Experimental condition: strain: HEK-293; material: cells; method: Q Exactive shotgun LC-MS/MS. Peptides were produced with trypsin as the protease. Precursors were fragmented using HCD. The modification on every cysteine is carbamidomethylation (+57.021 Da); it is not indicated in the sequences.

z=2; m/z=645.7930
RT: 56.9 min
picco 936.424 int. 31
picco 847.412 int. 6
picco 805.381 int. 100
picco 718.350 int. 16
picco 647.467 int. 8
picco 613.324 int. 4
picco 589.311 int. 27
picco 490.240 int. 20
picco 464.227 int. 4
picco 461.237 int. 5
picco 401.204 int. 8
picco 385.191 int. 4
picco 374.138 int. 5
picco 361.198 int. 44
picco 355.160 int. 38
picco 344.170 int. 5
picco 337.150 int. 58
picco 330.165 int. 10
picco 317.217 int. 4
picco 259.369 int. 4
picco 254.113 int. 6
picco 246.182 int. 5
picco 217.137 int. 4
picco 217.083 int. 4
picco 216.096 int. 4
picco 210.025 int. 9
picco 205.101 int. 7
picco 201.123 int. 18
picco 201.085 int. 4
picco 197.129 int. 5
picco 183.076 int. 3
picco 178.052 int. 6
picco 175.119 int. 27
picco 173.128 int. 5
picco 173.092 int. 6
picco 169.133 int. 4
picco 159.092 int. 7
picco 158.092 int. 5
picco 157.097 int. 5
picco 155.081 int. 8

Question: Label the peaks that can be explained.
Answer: y_1+ (175.119) | y_2+ (361.198) | y_3+ (490.240) | y_4+ (589.311) | y_5+ (718.350) | y_6+ (805.381) | y_7+ (936.424) | b_2+ (183.076) | b_3+ (254.113) | b_4+ (355.160) | y_1-NH3+ (158.092) | y_2-NH3+ (344.170) | b_4-H2O+ (337.150) | a_2+ (155.081) | internal AT (173.092) | internal SE (217.083) | imm. W (159.092)

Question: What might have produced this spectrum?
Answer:
1. (pyro)-QAATMSEVEWR: firm, 99%

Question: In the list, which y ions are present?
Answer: y1, y2, y3, y4, y5, y6 and y7.

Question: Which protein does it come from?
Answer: Signal recognition particle subunit SRP68 (SRP68, Q9UHB9), residues 289 to 299.

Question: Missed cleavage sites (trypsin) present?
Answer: No site was missed.

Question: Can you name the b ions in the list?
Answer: b2, b3 and b4.